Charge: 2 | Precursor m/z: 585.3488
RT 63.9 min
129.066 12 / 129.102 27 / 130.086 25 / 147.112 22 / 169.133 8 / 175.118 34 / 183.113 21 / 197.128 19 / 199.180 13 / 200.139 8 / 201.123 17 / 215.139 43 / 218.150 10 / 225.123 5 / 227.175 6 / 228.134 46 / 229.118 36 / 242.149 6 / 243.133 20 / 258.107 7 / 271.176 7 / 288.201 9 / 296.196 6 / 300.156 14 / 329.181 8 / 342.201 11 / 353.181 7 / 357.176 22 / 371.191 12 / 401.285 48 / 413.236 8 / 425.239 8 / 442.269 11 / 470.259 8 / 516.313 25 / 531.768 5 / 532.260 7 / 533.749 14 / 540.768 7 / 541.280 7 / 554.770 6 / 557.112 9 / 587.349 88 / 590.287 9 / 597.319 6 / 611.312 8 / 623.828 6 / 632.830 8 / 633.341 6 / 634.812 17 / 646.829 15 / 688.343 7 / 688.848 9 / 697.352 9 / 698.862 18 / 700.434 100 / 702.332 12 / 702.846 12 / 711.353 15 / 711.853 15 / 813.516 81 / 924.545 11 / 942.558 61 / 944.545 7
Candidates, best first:
#1 GAVELIADLLR (confidence 99%)
Modified residues: none
Theoretical neutral mass: 1168.6816 Da
Mass error: +1.3 ppm
Share of listed intensity explained: 64%
Backbone bonds with an ion: 9 of 10
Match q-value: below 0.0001
Measured neutral mass: 1168.683 Da
Explained peaks: b2 129.066, y1 175.118, int LI-CO 199.180, a3 200.139, int VE-CO 201.123, int EL-CO 215.139, int EL-H2O 225.123, int LI 227.175, b3 228.134, int VE 229.118, int EL 243.133, y2-NH3 271.176, y2 288.201, int AVE 300.156, a4 329.181, int VEL 342.201, b4 357.176, y3 401.285, int AVEL 413.236, b5 470.259, y4 516.313, y5 587.349, y6 700.434, y7 813.516, y8-H2O 924.545, y8 942.558

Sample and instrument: Enzymatic digestion was performed using trypsin. Setup: Q Exactive, HCD.